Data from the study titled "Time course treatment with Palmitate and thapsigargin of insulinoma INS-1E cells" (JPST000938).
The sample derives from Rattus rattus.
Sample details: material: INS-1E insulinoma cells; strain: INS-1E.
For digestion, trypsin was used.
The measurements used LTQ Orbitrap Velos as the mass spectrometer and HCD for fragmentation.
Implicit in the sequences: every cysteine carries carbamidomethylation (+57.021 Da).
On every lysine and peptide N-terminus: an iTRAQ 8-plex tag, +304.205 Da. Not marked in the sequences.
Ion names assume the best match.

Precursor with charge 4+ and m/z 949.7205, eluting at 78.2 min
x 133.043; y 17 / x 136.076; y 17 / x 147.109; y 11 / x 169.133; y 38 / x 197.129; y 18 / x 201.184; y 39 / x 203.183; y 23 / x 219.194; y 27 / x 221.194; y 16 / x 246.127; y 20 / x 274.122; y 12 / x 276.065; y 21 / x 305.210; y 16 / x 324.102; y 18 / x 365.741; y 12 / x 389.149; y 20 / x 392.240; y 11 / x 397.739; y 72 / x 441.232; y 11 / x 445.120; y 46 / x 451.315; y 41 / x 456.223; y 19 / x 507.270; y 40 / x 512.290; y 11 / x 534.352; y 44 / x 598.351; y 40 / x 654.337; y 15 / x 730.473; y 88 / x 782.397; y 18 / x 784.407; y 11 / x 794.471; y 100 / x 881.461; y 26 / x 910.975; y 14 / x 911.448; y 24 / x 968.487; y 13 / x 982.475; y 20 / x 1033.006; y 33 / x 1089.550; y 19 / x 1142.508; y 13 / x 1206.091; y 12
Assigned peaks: 451.32 is y1; 598.35 is y2; 794.47 is y4; 397.74 is y4^2+; 392.24 is b1; 507.27 is b2; 654.34 is b3; 782.40 is b4; 982.48 is b6; 1142.51 is b7; 910.98 is b10^2+; 968.49 is b11^2+; 1033.01 is b12^2+; 1089.55 is b13^2+; 534.35 is y2-CH4SO; 730.47 is y4-CH4SO; 365.74 is y4-CH4SO^2+; 169.13 is internal PV-CO; 197.13 is internal PV; 246.13 is internal CI-CO; 274.12 is internal CI; 276.07 is internal CD; 324.10 is internal YC; 389.15 is internal ICD; 133.04 is immonium C(cam); 136.08 is immonium Y; 305.21 is cleaved tag
Interpretation: SDFQEACVFKDEIYCICDIPVM(ox)K [0.90]
PTMs: oxidation on M22; Chemical formula: C146[13C]21H263N38[15N]3O50S4; Calculated mass: 3794.8796 Da; Error: -7.0 ppm; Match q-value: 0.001; Protein match: Kelch repeat and BTB domain containing 7 (Kbtbd7, A0A8I6AT07); Position in protein: 523-545; Neutral mass: 3794.853 Da